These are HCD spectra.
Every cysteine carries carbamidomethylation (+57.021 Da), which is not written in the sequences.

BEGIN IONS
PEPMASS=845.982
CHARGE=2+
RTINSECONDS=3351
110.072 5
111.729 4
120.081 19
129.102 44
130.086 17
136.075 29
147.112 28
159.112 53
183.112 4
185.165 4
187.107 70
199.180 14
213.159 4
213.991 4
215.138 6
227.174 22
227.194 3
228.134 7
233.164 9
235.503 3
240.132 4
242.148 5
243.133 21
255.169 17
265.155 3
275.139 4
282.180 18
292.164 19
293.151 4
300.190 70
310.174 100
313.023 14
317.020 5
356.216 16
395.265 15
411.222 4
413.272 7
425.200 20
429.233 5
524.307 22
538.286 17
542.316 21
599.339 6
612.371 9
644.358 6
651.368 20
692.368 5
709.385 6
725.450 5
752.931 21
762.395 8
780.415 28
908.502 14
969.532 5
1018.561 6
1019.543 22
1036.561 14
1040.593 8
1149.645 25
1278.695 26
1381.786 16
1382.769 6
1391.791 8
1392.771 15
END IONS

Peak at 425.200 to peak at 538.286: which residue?
Measured gap 113.086 versus residue mass 113.084: a match to leucine or isoleucine (L/I).

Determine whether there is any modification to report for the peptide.
The answer is no.

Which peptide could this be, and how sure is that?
{"SVLLEIQKELLDYK": "99%"}

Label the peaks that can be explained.
129.102 y1-H2O; 130.086 y1-NH3; 136.075 imm. Y; 147.112 y1; 159.112 a2; 185.165 internal-VL-CO; 187.107 b2; 199.180 internal-LL-CO; 213.159 internal-VL; 215.138 internal-LE-CO; 227.174 internal-LL; 242.148 internal-IQ; 243.133 internal-LE; 282.180 b3-H2O; 292.164 y2-H2O; 293.151 y2-NH3; 300.190 b3; 310.174 y2; 356.216 internal-LLE; 395.265 b4-H2O; 413.272 b4; 425.200 y3; 524.307 b5-H2O; 538.286 y4; 542.316 b5; 651.368 y5; 752.931 y12^2+; 762.395 y6-H2O; 780.415 y6; 908.502 y7; 1018.561 y8-H2O; 1019.543 y8-NH3; 1036.561 y8; 1040.593 b9; 1149.645 y9; 1278.695 y10; 1381.786 b12

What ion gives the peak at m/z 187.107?
Ion b2 is the peak at m/z 187.107: the first 2 residues (SV), charge 1+.

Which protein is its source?
Phosphoserine aminotransferase (PSAT1, Q9Y617), residues 20 to 33.